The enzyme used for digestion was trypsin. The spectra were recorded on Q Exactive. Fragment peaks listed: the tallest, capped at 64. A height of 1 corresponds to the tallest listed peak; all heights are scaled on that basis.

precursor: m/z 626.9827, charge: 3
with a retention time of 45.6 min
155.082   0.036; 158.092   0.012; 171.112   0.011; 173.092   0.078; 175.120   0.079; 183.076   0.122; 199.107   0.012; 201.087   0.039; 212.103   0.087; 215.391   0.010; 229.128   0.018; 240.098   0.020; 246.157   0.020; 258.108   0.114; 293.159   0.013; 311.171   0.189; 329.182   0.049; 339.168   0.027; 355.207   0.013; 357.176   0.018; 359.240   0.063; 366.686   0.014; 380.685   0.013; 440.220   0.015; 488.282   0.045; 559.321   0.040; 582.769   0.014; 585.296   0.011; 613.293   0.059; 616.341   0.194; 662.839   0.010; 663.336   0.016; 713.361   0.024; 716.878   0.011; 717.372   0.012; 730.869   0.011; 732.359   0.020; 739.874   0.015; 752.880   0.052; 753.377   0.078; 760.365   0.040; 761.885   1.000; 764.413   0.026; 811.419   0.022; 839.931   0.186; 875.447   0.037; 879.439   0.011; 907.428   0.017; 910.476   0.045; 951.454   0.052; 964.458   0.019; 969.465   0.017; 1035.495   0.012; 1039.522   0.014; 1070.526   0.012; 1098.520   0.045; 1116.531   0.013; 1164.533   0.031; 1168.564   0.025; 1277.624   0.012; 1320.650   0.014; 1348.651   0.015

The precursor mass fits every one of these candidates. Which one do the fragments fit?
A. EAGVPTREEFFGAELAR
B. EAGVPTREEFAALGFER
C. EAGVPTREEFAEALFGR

Which one? A, EAGVPTREEFFGAELAR.

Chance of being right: 99%
Peak assignments: 761.885 (y13++); 616.341 (y6+); 839.931 (y15++); 183.076 (b2-H2O+); 258.108 (b3+); 175.120 (y1+); 173.092 (a2+); 753.377 (y13-NH3++); 359.240 (y3+); 613.293 (int PTREE); 951.454 (b9-H2O+); 752.880 (y13-H2O++); 329.182 (a4+); 1098.520 (b10-H2O+); 910.476 (y8+); 488.282 (y4+); 559.321 (y5+); 760.365 (int PTREEF); 201.087 (b2+); 875.447 (y16++); 339.168 (b4-H2O+); 1168.564 (y10+); 713.361 (y12++); 811.419 (y14++); 246.157 (y2+); 240.098 (b3-H2O+); 357.176 (b4+); 229.128 (y2-NH3+); 969.465 (b9+); 663.336 (y11++ isotope); 1039.522 (y9+); 1116.531 (b10+); 355.207 (int PTR); 158.092 (y1-NH3+); 199.107 (int PT); 171.112 (int PT-CO); 662.839 (y11++)